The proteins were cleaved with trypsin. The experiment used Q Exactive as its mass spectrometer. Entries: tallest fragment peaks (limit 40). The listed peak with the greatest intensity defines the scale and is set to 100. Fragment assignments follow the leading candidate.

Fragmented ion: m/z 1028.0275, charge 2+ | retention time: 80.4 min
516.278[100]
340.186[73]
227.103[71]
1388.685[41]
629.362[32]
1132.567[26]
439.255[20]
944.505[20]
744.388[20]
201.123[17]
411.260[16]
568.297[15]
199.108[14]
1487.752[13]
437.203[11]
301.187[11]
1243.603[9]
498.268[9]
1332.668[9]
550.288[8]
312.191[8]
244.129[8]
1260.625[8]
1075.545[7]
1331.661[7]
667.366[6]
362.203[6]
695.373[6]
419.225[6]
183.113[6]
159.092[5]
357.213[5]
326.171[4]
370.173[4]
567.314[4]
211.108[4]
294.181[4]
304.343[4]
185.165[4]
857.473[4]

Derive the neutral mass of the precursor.
Mass (neutral) 2054.040 Da, computed as (m/z − 1.00728) × 2.

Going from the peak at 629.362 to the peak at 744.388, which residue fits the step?
Measured gap 115.026 versus residue mass 115.027: a match to aspartate (D).

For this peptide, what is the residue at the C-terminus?
Lysine, symbol K.

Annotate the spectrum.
{"y4": 362.203, "y5": 419.225, "y6": 516.278, "y7": 629.362, "y8": 744.388, "y9": 857.473, "y10": 944.505, "y11": 1075.545, "y12": 1132.567, "y13": 1260.625, "y14": 1331.661, "y15": 1388.685, "y16": 1487.752, "b3": 326.171, "b5": 568.297, "b6": 667.366, "y6-H2O": 498.268, "y13-NH3": 1243.603, "b2-H2O": 211.108, "b4-H2O": 437.203, "b5-H2O": 550.288, "a2": 201.123, "internal PE-CO": 199.108, "internal PE": 227.103, "internal PEL": 340.186, "internal PGGGT": 370.173, "internal VPEL": 439.255, "internal PELVGA": 567.314, "y14 isotope": 1332.668}

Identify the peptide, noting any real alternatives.
EVPELVGAQGMSIDLPGGGTK
Certainty: high, 99%

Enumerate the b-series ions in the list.
b3, b5 and b6.

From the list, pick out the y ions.
y4, y5, y6, y7, y8, y9, y10, y11, y12, y13, y14, y15 and y16.

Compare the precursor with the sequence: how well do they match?
The m/z should be 1028.0250 in theory, so the error is +2.5 ppm.

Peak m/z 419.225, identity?
You are looking at y5 at m/z 419.225, which corresponds to the last 5 residues (GGGTK), charge 1+.